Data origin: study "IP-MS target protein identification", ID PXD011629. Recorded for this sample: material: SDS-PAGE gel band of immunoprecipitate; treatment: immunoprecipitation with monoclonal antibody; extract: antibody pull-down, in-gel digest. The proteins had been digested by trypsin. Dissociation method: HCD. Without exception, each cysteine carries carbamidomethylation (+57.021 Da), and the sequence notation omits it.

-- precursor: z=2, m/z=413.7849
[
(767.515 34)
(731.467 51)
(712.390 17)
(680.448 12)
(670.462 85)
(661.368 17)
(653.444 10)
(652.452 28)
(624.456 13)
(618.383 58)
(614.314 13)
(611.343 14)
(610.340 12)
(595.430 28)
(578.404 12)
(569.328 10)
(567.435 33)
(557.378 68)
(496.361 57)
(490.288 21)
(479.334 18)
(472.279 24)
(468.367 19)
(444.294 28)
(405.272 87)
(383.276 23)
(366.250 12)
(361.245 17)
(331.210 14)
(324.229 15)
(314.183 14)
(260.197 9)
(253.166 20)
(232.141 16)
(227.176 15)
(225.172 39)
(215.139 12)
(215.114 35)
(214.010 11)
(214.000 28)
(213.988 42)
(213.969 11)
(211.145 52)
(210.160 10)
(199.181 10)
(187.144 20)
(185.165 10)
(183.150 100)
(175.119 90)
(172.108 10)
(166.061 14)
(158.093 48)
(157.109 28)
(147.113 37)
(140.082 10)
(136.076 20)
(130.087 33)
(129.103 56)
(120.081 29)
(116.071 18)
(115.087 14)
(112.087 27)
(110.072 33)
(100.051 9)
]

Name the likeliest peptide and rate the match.
1. RLILVGR, high

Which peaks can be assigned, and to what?
- 175.119: y1
- 232.141: y2
- 331.210: y3
- 444.294: y4
- 557.378: y5
- 670.462: y6
- 383.276: b3
- 496.361: b4
- 595.430: b5
- 652.452: b6
- 157.109: y1-18
- 158.093: y1-17
- 215.114: y2-17
- 314.183: y3-17
- 253.166: b2-17
- 366.250: b3-17
- 479.334: b4-17
- 578.404: b5-17
- 468.367: a4
- 567.435: a5
- 624.456: a6
- 405.272: prec-17(2+)
- 112.087: imm R-17

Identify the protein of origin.
GTPase IMAP family member 1 (GIMAP1, Q8WWP7, Homo sapiens), residues 29 to 35; it is shared, with other genes numbering 5.

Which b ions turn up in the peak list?
b3, b4, b5 and b6.